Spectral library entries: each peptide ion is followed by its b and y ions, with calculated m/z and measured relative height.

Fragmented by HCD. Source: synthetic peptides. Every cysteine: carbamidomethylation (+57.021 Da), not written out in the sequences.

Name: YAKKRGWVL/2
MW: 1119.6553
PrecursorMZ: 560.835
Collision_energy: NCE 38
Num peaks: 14
132.102 41 y1
231.170 18 y2
235.108 19 b2
443.785 23 y7^2
445.753 19 b7^2
479.303 23 y8^2
495.288 22 b8^2
630.372 30 y5
647.399 14 b5
704.420 14 b6
758.467 71 y6
886.562 100 y7
890.500 23 b7
957.599 55 y8

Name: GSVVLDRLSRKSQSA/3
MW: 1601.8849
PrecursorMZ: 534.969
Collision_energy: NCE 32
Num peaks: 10
145.061 6 b2
177.087 6 y2
244.129 7 b3
343.198 2 b4
516.799 14 y9^2
574.313 9 y10^2
630.855 43 y11^2
680.389 100 y12^2
713.910 7 b13^2
729.923 40 y13^2

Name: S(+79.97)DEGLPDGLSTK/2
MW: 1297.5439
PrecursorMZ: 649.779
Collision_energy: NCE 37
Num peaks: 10
147.113 27 y1
248.160 17 y2
283.033 5 b2
335.193 22 y3
359.193 6 y7^2
505.298 22 y5
620.325 7 y6
717.378 100 y7
830.462 6 y8
887.483 22 y9

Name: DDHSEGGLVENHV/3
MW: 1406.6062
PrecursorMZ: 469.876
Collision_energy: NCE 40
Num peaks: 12
118.086 9 y1
255.145 100 y2
299.153 5 y5^2
368.120 55 b3
369.188 34 y3
455.152 33 b4
498.231 53 y4
584.195 18 b5
597.299 36 y5
641.216 17 b6
698.238 84 b7
811.322 12 b8

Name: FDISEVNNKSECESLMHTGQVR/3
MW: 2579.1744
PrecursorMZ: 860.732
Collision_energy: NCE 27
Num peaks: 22
175.119 33 y1
263.103 49 b2
349.191 22 y6^2
376.187 22 b3
459.267 35 y4
560.315 57 y5
592.261 20 b5
659.306 31 y11^2
697.374 91 y6
712.312 22 b12^2
767.343 39 y13^2
820.349 22 b14^2
828.414 94 y7
831.390 27 y14^2
888.412 30 y15^2
945.433 100 y16^2
994.967 67 y17^2
1028.531 23 y9
1059.489 53 y18^2
1103.005 77 y19^2
1159.547 38 y20^2
1317.604 20 y11

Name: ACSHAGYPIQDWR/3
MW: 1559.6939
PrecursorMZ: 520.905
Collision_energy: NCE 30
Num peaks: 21
175.119 10 y1
232.075 2 b2
302.646 2 y4^2
361.198 79 y2
374.148 6 b7^2
407.714 20 y6^2
422.674 41 b8^2
456.166 4 b4
476.225 17 y3
527.203 5 b5
584.225 13 b6
604.284 100 y4
665.320 3 y11^2
717.368 25 y5
745.336 2 y12^2
747.288 93 b7
814.421 20 y6
844.341 3 b8
957.425 6 b9
1034.505 2 y8
1105.542 2 y9

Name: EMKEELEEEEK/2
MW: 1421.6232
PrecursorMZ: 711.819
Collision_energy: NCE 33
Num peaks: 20
147.113 49 y1
261.090 7 b2
276.155 50 y2
389.185 8 b3
405.198 23 y3
518.228 19 b4
534.241 41 y4
581.777 79 y9^2
647.298 27 y10^2
663.283 44 y5
760.355 5 b6
776.367 50 y6
889.397 5 b7
905.410 66 y7
1018.440 5 b8
1034.452 100 y8
1147.482 4 b9
1162.547 35 y9
1276.525 2 b10
1293.588 2 y10

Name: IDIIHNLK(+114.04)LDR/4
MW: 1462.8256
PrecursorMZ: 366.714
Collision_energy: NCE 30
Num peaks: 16
175.119 53 y1
229.118 37 b2
290.146 32 y2
296.676 1 b5^2
323.188 2 y4^2
342.202 3 b3
379.730 7 y5^2
403.230 100 y3
505.281 57 y7^2
561.823 23 y8^2
592.345 1 b5
645.368 16 y4
706.388 17 b6
758.452 35 y5
872.495 45 y6
1009.554 3 y7

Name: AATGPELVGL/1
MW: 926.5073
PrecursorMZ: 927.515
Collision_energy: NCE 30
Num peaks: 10
244.129 18 b3
301.151 24 b4
401.276 6 y4
527.246 52 b6
627.371 39 y6
640.330 100 b7
684.393 13 y7
739.398 54 b8
785.440 14 y8
796.420 13 b9

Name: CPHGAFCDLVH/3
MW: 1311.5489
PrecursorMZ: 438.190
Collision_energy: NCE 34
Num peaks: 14
156.077 100 y1
198.078 5 b3^2
226.589 6 b4^2
255.145 21 y2
262.108 4 b5^2
322.147 6 y5^2
335.642 1 b6^2
368.229 7 y3
395.150 5 b3
452.171 10 b4
483.256 13 y4
523.208 22 b5
643.287 10 y5
670.277 9 b6

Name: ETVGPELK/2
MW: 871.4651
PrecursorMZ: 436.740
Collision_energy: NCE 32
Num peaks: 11
147.113 18 y1
231.098 7 b2
243.650 4 y4^2
260.197 25 y2
272.160 4 y5^2
321.695 3 y6^2
389.239 4 y3
486.292 26 y4
543.314 100 y5
642.382 28 y6
743.430 1 y7